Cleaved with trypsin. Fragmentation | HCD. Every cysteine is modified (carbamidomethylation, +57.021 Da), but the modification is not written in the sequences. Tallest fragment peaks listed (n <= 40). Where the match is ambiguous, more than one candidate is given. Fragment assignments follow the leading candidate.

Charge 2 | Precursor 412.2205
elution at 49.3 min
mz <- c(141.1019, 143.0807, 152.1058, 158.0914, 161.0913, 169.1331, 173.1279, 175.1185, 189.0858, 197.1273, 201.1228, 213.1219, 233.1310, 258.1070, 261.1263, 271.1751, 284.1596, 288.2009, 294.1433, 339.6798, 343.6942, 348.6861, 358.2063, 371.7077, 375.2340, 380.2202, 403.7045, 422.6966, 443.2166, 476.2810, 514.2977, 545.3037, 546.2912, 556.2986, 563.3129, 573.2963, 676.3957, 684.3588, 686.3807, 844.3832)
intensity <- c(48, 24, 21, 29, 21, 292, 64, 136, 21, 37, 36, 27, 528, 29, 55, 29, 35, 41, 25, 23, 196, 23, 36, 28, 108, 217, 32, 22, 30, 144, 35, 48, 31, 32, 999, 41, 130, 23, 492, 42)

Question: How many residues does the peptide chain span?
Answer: A total of 7 residues.

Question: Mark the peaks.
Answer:
y1: 175.1185
y2: 288.2009
y3: 375.2340
y4: 476.2810
y5: 563.3129
y6: 676.3957
b2: 261.1263
y1-NH3: 158.0914
y2-NH3: 271.1751
y3-NH3: 358.2063
y5-H2O: 545.3037
y5-NH3: 546.2912
b2-CH4SO: 197.1273
b3-CH4SO: 284.1596
a2: 233.1310
parent-CH4SO++: 380.2202
parent-NH3++: 403.7045
int. IS-CO: 173.1279
int. IS: 201.1228

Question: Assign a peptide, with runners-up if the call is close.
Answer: M(ox)ISTSLR, probability 0.99
Another precursor seems to contribute: STTVCQLHMR/3 at m/z 411.53, with b2 189.0858, y3 443.2166, y4 556.2986, y5 684.3588, y6 844.3832